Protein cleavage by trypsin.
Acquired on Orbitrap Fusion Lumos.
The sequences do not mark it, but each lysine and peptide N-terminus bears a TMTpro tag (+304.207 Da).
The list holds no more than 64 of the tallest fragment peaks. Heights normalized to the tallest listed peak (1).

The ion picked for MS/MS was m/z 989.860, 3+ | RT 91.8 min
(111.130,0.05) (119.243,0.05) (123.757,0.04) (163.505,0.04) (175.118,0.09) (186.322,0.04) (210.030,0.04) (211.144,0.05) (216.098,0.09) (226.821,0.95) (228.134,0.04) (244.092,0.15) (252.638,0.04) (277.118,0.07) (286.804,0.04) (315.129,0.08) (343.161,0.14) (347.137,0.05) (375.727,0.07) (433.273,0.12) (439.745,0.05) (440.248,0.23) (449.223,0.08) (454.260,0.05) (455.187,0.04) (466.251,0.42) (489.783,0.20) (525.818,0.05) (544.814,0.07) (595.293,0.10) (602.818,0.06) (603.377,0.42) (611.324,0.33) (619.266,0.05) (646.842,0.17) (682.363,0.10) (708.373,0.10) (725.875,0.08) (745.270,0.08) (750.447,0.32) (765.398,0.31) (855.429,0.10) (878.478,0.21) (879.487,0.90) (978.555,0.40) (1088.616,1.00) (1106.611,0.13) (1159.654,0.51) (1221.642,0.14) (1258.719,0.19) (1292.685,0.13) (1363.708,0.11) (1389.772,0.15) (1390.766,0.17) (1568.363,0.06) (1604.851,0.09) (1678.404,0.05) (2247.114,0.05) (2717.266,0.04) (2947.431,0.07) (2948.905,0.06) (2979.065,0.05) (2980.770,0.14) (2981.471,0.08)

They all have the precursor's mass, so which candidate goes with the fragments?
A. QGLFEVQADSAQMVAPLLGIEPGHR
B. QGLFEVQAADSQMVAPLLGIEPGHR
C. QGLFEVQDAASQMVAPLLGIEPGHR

Answer: C

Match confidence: 99%
Identified fragments: {"y10": 1088.616, "b5": 879.487, "y11": 1159.654, "b3": 603.377, "y4": 466.251, "b6": 978.555, "b4": 750.447, "y7": 765.398, "y8": 878.478, "y12": 1258.719, "y13 13C": 1390.766, "internal QD": 244.092, "y13": 1389.772, "b8": 1221.642, "internal VQD": 343.161, "b7": 1106.611, "b9": 1292.685, "b1": 433.273, "b10": 1363.708, "y6": 708.373, "y5": 595.293, "y1": 175.118, "internal SQ": 216.098, "y15": 1604.851, "internal QDA": 315.129, "y4-NH3": 449.223, "y10++": 544.814, "internal FE": 277.118, "y8++": 439.745, "internal SQM": 347.137, "internal PL": 211.144, "internal VQ": 228.134}